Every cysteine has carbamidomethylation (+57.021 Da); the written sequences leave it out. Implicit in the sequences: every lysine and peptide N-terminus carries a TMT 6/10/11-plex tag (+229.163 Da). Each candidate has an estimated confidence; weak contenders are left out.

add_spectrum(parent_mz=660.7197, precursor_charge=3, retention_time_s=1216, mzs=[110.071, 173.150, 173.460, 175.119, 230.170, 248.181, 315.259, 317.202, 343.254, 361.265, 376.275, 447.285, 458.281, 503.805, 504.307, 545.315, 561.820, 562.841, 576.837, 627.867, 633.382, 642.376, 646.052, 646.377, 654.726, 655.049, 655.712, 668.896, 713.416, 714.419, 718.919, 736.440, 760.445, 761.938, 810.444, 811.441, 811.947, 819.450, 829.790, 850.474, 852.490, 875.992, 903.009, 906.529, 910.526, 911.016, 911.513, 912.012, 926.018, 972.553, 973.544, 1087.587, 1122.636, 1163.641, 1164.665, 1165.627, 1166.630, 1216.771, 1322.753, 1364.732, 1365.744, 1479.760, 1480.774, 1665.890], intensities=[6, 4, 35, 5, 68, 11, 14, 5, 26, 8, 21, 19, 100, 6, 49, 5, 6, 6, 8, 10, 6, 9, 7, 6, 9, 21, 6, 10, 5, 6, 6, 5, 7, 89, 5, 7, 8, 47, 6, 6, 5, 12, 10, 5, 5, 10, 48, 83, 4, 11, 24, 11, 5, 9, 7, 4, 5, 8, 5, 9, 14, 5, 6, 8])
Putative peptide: IN(+0.98)SITVDNCKK
Probability correct: 99%
Other contenders: -
Chemical formula: C77[13C]12H153N18[15N]3O26S | Calculated mass: 1979.1330 Da | Precursor mass error: +2.2 ppm | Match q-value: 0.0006 | From protein: Adenylyl cyclase-associated protein 1 (CAP1, Q01518) | Taxon: Homo sapiens | Order not shown by the fragments: T5-V6, C9-K10
Labelled peaks: 458.281 b2 | 761.938 y9 2+ | 230.170 tag ion | 504.307 y4 2+ | 819.450 y10 2+ | 343.254 b1 | 973.544 b7 | 655.049 precursor-NH3 3+ | 376.275 y1 | 447.285 y3 2+ | 315.259 a1 | 1087.587 b8 | 561.820 y5 2+ | 545.315 b3 | 1122.636 y5 | 1322.753 y7 | 810.444 y10-H2O 2+

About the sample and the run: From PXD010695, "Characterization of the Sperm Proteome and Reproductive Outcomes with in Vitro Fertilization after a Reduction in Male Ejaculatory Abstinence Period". The analysed material came from Homo sapiens. Sample conditions: material: sperm from semen; clinical group: normal. The proteins had been digested by trypsin. Fragment spectra were generated by HCD and measured on Orbitrap Fusion.